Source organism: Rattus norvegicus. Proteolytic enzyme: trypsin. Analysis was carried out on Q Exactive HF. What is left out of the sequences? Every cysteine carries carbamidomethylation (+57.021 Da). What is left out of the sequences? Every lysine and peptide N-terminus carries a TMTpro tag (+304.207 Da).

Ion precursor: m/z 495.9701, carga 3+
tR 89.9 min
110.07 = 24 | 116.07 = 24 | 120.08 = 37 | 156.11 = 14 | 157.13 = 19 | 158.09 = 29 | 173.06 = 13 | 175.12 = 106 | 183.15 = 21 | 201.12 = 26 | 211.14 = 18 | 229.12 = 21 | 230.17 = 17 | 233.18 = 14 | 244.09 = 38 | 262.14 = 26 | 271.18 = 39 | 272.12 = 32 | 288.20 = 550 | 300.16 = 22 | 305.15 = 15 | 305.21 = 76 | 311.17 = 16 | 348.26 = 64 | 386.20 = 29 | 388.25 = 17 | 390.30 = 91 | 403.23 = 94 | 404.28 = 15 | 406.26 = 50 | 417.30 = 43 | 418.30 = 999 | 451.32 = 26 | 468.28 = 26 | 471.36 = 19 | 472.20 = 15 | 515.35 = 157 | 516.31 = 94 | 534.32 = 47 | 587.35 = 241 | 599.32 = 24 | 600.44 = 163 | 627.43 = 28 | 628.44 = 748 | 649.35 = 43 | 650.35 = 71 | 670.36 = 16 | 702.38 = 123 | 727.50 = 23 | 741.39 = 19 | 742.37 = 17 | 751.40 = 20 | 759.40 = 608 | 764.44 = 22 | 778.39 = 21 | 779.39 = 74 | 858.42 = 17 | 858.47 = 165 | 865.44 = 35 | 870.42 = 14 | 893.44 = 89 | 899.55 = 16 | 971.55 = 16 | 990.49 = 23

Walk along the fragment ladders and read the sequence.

Precursor m/z 495.9701, charge 3+, neutral mass 1484.888 Da.

The y ions, taken from the C-terminus, build up from water plus a proton (19.018):
y1 175.12: +156.10 = R
y2 288.20: +113.08 = L/I
y3 403.23: +115.03 = D
y4 516.31: +113.08 = L/I
y5 587.35: +71.04 = A
y6 702.38: +115.03 = D
y7 759.40: +57.02 = G
y8 858.47: +99.07 = V
y9 971.55: +113.08 = L/I
Subtracting the last y ion from MH+: 514.35 = a gap that fits L/I + P, after taking off the terminal +304.21 (order open)

For the b series, read from the N-terminus and start from a proton (1.007):
b1 418.30: +417.29 = L/I with the terminal +304.21
b2 515.35: +97.05 = P
b3 628.44: +113.09 = L/I
b4 727.50: +99.06 = V
b6 899.55: +172.05 = a gap that fits D + G (order open)

Record: peptide LPLVGDAIDLR, matched; mass 1484.889 Da, calculated. These steps cannot tell L from I.

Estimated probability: 0.99
Fragment matches:
mz,ion
158.09,y(1)-NH3
173.06,internal GD
175.12,y(1)
183.15,internal PL-CO
201.12,internal ID-CO
211.14,internal PL
229.12,internal ID
244.09,internal GDA
271.18,y(2)-NH3
272.12,internal VGD
288.20,y(2)
300.16,internal DAI
305.21,intact tag
386.20,y(3)-NH3
390.30,a(1)
403.23,y(3)
418.30,b(1)
515.35,b(2)
516.31,y(4)
587.35,y(5)
600.44,a(3)
628.44,b(3)
702.38,y(6)
727.50,b(4)
741.39,y(7)-H2O
742.37,y(7)-NH3
759.40,y(7)
858.47,y(8)
899.55,b(6)
971.55,y(9)